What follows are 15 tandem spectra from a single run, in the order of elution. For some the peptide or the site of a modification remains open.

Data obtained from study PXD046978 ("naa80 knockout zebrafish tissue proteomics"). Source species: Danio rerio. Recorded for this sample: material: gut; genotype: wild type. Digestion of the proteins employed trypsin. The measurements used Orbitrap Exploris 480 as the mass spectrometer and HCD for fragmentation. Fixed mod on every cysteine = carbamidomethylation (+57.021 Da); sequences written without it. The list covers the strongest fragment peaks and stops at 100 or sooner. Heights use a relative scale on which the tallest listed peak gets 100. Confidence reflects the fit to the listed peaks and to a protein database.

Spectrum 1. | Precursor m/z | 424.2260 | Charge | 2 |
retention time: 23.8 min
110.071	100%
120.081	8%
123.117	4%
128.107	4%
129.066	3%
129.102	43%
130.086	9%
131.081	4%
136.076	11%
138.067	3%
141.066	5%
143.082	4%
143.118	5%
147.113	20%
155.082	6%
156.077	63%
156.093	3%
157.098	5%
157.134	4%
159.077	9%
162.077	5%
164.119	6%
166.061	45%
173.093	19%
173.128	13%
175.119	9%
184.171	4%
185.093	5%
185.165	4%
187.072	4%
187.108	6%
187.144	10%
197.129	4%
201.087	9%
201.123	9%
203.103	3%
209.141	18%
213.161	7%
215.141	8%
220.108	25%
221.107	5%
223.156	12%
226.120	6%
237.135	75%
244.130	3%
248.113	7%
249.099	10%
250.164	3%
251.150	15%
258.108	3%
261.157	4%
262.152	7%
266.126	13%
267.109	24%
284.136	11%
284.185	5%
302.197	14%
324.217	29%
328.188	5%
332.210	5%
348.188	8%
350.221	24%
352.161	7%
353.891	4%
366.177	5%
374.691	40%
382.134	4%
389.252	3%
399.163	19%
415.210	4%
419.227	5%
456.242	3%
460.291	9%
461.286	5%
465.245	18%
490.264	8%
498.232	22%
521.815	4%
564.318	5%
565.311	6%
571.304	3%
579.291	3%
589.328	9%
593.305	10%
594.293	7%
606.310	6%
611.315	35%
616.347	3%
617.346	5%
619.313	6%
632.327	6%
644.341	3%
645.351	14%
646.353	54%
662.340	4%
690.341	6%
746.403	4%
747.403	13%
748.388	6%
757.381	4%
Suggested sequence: none found

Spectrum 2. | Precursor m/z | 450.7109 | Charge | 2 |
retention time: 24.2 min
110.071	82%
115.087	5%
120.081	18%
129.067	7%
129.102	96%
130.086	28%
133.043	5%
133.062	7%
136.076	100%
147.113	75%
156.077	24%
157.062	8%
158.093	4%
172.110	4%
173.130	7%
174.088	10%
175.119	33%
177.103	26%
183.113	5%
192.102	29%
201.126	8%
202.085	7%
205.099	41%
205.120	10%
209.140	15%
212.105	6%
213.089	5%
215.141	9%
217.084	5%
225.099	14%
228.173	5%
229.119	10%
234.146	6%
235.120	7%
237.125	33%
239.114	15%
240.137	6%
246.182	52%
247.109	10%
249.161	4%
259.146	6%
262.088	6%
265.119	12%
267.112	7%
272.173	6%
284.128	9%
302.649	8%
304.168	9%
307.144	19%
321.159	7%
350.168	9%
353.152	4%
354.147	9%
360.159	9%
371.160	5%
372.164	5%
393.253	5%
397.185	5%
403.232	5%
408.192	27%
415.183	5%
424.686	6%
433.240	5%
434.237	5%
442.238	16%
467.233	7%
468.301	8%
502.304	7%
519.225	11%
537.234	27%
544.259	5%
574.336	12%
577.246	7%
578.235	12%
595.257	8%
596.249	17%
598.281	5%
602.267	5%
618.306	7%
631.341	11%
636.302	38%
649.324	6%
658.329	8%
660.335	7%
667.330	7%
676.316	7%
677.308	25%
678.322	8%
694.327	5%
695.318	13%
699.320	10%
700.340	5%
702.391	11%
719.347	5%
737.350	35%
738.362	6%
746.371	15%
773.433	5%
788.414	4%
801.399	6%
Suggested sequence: YTVETCK, 95%
Molecular formula: C38H61N9O14S | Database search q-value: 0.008
Peak labels: 147.113 -> y1 | 307.144 -> y2 | 408.192 -> y3 | 537.234 -> y4 | 636.302 -> y5 | 737.350 -> y6 | 265.119 -> b2 | 129.102 -> y1-18 | 130.086 -> y1-17 | 519.225 -> y4-18 | 247.109 -> b2-18 | 237.125 -> a2 | 133.043 -> imm C(cam) | 136.076 -> imm Y

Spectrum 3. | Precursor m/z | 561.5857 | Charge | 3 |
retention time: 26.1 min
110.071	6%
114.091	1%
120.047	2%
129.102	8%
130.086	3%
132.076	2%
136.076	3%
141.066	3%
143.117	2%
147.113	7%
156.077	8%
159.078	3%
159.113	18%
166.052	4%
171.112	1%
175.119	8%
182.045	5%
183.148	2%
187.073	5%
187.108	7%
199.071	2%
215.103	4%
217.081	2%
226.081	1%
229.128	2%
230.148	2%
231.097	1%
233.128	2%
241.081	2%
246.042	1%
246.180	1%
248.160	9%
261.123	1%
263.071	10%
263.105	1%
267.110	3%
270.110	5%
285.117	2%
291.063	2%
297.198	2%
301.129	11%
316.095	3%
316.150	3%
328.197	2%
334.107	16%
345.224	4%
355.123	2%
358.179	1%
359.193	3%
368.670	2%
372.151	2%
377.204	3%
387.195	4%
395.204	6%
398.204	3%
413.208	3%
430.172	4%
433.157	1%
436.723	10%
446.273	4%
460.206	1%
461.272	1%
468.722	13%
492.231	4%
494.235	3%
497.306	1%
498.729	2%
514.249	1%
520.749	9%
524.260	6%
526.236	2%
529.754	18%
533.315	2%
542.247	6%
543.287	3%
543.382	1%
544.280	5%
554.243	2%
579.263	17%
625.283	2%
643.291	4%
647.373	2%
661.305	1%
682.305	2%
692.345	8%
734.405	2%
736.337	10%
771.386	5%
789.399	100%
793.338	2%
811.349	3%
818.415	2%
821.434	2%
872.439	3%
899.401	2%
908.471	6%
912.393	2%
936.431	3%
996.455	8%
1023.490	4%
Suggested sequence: SVEENQPYPDHPDR, 90%
Molecular formula: C71H103N21O27 | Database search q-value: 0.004
Peak labels: 175.119 -> y1 | 387.195 -> y3 | 524.260 -> y4 | 736.337 -> y6 | 368.670 -> y6^2+ | 899.401 -> y7 | 996.455 -> y8 | 498.729 -> y8^2+ | 187.108 -> b2 | 316.150 -> b3 | 554.243 -> y9-17^2+ | 159.113 -> a2 | 110.071 -> imm H | 136.076 -> imm Y

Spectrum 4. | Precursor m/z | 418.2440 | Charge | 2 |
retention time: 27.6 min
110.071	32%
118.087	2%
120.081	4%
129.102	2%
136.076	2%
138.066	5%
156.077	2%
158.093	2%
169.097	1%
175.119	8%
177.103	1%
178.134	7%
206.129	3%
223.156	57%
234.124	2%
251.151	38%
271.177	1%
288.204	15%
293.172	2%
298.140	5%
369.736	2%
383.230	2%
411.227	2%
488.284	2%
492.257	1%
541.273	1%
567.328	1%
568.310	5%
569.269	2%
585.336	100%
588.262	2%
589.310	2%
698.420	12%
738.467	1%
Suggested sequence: HLPAEIR, 85% / none of these, 15%
Molecular formula: C37H62N12O10 | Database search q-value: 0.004
Peak labels: 175.119 -> y1 | 288.204 -> y2 | 488.284 -> y4 | 585.336 -> y5 | 293.172 -> y5^2+ | 698.420 -> y6 | 251.151 -> b2 | 158.093 -> y1-17 | 271.177 -> y2-17 | 567.328 -> y5-18 | 568.310 -> y5-17 | 223.156 -> a2 | 169.097 -> internal PA | 298.140 -> internal PAE | 411.227 -> internal LPAE | 110.071 -> imm H

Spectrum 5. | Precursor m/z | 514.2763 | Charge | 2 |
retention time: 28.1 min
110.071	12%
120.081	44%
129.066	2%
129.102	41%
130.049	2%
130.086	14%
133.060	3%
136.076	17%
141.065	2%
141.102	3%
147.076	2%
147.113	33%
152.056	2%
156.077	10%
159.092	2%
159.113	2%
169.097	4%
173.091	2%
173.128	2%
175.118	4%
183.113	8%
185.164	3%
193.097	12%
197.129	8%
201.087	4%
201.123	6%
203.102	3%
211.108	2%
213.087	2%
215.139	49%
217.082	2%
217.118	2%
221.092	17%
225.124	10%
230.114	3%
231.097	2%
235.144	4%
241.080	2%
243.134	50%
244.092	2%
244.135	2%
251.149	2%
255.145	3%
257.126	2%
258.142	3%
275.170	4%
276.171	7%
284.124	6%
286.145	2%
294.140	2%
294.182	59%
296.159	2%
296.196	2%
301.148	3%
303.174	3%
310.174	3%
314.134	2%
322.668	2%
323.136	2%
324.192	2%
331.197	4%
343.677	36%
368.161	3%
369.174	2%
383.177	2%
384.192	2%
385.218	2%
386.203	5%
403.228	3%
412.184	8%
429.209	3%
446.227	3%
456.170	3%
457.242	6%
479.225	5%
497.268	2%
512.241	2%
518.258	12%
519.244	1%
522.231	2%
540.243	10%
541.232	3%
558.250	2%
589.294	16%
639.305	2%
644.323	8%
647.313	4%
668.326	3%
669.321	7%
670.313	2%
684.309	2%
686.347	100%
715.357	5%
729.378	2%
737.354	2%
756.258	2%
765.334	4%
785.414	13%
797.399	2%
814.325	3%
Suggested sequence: ELVPADQQK, 99%
Molecular formula: C44H74N12O16 | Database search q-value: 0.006
Peak labels: 147.113 -> y1 | 275.170 -> y2 | 403.228 -> y3 | 518.258 -> y4 | 589.294 -> y5 | 686.347 -> y6 | 343.677 -> y6^2+ | 785.414 -> y7 | 243.134 -> b2 | 129.102 -> y1-18 | 130.086 -> y1-17 | 258.142 -> y2-17 | 385.218 -> y3-18 | 386.203 -> y3-17 | 286.145 -> y5-18^2+ | 669.321 -> y6-17 | 225.124 -> b2-18 | 324.192 -> b3-18 | 215.139 -> a2 | 141.102 -> internal PA-28 | 169.097 -> internal PA | 197.129 -> internal VP | 244.092 -> internal DQ | 257.126 -> internal QQ | 284.124 -> internal PAD | 412.184 -> internal PADQ | 540.243 -> internal PADQQ

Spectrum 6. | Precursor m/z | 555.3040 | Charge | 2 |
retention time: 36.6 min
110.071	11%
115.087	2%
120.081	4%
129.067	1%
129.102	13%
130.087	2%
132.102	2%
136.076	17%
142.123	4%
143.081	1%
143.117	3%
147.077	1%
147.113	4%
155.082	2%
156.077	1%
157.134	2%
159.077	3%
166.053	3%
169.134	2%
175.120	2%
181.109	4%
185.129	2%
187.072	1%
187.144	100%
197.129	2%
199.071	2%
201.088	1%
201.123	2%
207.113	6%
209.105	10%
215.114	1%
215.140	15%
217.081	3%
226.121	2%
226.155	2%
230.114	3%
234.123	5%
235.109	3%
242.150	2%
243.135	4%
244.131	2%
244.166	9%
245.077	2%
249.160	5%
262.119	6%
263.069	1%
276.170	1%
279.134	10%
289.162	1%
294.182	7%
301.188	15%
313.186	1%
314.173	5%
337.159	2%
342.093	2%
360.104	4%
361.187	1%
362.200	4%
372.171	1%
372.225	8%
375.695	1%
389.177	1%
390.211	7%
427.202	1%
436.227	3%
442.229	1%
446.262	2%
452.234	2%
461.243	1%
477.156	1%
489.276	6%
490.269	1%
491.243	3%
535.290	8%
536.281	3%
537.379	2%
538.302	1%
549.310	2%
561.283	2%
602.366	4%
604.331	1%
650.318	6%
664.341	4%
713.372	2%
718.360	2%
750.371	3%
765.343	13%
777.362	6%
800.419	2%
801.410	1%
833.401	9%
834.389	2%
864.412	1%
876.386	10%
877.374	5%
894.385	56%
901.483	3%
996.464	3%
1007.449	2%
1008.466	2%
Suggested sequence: no confident match

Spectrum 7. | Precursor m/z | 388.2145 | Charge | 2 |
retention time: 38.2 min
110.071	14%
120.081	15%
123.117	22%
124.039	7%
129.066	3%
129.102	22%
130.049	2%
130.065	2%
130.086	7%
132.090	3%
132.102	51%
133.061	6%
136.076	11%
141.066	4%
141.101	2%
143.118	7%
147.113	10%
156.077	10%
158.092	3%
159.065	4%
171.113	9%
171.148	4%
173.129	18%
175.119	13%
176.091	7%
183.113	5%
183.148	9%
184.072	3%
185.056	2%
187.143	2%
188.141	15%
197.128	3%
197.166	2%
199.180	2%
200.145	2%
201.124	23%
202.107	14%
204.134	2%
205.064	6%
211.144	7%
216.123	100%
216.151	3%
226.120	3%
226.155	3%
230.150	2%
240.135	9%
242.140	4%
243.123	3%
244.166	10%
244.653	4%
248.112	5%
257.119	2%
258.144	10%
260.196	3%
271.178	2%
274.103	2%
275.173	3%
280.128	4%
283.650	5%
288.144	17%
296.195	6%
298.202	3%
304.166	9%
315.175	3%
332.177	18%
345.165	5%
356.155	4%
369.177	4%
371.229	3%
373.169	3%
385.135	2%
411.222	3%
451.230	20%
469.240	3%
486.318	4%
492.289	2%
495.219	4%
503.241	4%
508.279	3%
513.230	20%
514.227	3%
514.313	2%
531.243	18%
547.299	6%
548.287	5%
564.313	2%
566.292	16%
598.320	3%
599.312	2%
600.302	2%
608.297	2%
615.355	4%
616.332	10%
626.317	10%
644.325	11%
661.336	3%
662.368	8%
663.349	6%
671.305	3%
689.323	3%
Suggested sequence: no peptide assigned

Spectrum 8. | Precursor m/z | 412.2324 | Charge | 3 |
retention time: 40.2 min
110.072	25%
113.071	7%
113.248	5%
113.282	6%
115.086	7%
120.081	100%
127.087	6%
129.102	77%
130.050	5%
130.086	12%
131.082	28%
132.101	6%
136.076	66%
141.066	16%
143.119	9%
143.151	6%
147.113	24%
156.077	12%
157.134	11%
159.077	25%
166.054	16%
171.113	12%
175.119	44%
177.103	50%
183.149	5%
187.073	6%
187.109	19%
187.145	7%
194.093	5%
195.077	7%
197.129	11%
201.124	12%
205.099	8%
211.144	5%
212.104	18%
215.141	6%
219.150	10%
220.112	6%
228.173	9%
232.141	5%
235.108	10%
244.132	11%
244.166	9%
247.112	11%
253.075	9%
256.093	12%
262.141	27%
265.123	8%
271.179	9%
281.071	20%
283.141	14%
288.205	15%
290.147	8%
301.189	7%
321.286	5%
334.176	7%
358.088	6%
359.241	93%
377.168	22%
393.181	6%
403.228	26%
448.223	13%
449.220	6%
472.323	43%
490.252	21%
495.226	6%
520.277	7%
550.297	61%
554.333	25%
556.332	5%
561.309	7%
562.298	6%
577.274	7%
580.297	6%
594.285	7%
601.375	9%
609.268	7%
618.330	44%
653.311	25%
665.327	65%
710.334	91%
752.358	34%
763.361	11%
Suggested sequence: VKYENELALR, 95%
Molecular formula: C55H91N15O17 | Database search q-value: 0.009
Peak labels: 175.119 -> y1 | 288.205 -> y2 | 359.241 -> y3 | 472.323 -> y4 | 601.375 -> y5 | 301.189 -> y5^2+ | 228.173 -> b2 | 520.277 -> b4 | 763.361 -> b6 | 271.179 -> y2-17 | 211.144 -> b2-17 | 136.076 -> imm Y

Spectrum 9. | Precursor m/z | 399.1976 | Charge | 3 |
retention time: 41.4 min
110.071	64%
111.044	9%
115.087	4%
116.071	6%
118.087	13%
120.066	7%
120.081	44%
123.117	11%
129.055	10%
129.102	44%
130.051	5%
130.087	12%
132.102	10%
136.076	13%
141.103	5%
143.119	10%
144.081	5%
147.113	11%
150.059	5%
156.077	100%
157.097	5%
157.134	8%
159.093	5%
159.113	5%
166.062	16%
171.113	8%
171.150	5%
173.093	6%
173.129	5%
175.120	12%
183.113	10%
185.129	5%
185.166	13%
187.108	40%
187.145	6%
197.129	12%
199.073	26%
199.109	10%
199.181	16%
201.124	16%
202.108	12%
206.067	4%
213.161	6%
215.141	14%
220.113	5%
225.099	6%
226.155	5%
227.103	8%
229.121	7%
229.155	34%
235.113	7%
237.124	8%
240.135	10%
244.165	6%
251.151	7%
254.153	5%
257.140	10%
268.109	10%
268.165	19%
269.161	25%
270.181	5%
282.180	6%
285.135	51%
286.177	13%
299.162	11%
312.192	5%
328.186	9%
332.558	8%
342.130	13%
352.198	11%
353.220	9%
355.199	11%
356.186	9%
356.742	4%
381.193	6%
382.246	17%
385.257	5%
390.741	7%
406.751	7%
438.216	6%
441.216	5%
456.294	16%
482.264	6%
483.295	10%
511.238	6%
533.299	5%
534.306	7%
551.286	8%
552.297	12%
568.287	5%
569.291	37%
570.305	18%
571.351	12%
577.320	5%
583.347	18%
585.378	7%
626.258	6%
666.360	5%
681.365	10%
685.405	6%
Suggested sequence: no reliable match

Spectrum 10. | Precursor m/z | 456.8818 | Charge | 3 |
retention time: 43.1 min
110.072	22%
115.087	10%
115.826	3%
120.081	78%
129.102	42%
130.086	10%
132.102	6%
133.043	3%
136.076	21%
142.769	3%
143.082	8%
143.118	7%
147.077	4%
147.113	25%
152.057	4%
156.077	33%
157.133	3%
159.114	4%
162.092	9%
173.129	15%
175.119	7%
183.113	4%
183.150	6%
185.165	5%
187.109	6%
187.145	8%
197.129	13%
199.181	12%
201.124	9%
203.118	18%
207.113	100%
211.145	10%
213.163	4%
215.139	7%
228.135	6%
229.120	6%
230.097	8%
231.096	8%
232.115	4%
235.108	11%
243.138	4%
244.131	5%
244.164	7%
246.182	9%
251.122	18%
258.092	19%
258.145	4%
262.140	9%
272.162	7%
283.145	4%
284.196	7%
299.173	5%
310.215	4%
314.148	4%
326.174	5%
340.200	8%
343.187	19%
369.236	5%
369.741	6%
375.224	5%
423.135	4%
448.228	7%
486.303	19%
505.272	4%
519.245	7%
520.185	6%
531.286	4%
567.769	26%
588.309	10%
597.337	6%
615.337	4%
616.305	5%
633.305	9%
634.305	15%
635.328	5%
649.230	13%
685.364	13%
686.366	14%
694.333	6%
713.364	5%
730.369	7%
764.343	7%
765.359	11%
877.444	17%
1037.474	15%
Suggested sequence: SFPCFDEPNKK, 95%
Molecular formula: C61H89N15O19S | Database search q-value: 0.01
Peak labels: 147.113 -> y1 | 486.303 -> y4 | 730.369 -> y6 | 877.444 -> y7 | 1037.474 -> y8 | 519.245 -> y8^2+ | 567.769 -> y9^2+ | 235.108 -> b2 | 129.102 -> y1-18 | 130.086 -> y1-17 | 597.337 -> y5-18 | 299.173 -> y5-18^2+ | 314.148 -> b3-18 | 207.113 -> a2 | 340.200 -> internal PNK | 423.135 -> internal CFD | 520.185 -> internal PCFD | 649.230 -> internal PCFDE | 120.081 -> imm F | 133.043 -> imm C(cam)

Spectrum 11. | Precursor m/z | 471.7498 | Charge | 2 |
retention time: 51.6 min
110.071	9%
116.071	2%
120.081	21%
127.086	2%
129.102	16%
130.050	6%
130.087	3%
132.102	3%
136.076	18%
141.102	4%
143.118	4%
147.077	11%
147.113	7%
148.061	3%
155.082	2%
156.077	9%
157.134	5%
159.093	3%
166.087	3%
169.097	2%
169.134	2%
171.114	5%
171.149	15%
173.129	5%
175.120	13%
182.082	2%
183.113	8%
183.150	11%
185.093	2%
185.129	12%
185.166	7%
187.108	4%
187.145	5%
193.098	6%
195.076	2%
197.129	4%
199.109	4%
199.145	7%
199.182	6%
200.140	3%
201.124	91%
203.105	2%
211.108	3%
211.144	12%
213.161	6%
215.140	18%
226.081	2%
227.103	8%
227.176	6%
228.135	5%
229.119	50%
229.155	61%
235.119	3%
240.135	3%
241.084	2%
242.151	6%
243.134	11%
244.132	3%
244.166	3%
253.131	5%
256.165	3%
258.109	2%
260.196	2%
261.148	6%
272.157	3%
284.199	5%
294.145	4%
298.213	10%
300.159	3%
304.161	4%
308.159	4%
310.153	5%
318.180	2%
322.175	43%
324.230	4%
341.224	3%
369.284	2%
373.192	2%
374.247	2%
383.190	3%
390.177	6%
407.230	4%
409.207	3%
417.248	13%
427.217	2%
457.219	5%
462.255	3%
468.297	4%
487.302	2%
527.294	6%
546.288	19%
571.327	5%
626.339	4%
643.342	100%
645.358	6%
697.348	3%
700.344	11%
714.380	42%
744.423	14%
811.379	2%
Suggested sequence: DLAPEIER, 95%
Molecular formula: C40H67N11O15 | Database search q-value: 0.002
Peak labels: 175.120 -> y1 | 304.161 -> y2 | 417.248 -> y3 | 546.288 -> y4 | 643.342 -> y5 | 322.175 -> y5^2+ | 714.380 -> y6 | 229.119 -> b2 | 300.159 -> b3 | 697.348 -> y6-17 | 211.108 -> b2-18 | 201.124 -> a2 | 272.157 -> a3 | 141.102 -> internal AP-28 | 157.134 -> internal LA-28 | 169.097 -> internal AP | 185.129 -> internal LA | 199.109 -> internal PE-28 | 215.140 -> internal EI-28 | 227.103 -> internal PE | 243.134 -> internal EI

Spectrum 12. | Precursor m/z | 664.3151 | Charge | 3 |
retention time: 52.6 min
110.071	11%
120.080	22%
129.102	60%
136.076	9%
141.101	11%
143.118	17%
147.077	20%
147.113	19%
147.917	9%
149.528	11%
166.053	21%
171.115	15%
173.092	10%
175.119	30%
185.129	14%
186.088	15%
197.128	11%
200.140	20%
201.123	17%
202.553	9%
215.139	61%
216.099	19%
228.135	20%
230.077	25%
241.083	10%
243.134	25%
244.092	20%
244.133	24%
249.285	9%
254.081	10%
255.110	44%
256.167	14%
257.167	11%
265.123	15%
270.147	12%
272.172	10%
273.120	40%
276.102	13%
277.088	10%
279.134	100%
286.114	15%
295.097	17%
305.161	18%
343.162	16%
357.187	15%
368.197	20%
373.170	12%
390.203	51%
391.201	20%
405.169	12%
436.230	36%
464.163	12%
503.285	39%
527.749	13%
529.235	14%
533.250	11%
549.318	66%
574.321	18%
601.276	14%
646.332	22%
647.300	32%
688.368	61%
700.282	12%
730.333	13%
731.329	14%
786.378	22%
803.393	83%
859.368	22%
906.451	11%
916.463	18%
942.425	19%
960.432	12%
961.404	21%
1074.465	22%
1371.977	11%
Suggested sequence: unidentified

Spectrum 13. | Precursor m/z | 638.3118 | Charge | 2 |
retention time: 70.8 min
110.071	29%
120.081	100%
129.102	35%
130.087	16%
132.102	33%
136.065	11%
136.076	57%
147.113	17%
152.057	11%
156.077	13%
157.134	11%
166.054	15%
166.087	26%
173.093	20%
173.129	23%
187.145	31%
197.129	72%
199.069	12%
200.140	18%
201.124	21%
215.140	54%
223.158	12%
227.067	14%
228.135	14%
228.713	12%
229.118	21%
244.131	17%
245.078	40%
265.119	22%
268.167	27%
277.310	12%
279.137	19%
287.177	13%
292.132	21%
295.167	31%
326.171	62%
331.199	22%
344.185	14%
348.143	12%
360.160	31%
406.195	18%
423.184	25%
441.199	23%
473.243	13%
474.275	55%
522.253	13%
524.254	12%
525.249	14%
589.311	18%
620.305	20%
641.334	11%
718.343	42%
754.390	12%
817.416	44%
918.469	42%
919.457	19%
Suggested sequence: EDLTVEDPVMK, 99%
Molecular formula: C54H90N12O21S | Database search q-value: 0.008
Peak labels: 147.113 -> y1 | 474.275 -> y4 | 589.311 -> y5 | 718.343 -> y6 | 817.416 -> y7 | 918.469 -> y8 | 245.078 -> b2 | 129.102 -> y1-18 | 130.087 -> y1-17 | 227.067 -> b2-18 | 441.199 -> b4-18

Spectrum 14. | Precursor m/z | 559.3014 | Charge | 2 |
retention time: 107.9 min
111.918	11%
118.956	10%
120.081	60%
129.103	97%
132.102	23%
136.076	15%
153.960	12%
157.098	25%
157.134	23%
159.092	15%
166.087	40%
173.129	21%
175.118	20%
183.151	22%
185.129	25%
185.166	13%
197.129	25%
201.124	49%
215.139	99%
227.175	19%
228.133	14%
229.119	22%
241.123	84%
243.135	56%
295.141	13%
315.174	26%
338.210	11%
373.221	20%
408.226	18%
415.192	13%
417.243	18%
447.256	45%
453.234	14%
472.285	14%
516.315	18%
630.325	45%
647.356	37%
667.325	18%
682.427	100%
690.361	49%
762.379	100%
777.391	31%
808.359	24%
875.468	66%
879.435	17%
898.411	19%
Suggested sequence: EIIDMVLER, 95%
Molecular formula: C48H84N12O16S | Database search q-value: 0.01
Peak labels: 175.118 -> y1 | 417.243 -> y3 | 516.315 -> y4 | 647.356 -> y5 | 762.379 -> y6 | 875.468 -> y7 | 243.135 -> b2 | 630.325 -> y5-17 | 315.174 -> y5-18^2+ | 338.210 -> b3-18 | 453.234 -> b4-18 | 215.139 -> a2

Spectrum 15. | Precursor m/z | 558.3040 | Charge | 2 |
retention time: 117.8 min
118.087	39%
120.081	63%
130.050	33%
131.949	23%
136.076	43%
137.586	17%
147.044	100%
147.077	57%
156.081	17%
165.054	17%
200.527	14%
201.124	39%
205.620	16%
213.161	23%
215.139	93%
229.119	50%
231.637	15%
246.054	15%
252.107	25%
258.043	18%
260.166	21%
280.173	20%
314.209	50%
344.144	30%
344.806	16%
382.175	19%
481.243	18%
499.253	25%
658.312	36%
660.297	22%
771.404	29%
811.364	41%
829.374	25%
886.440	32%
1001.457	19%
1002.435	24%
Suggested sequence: no reliable match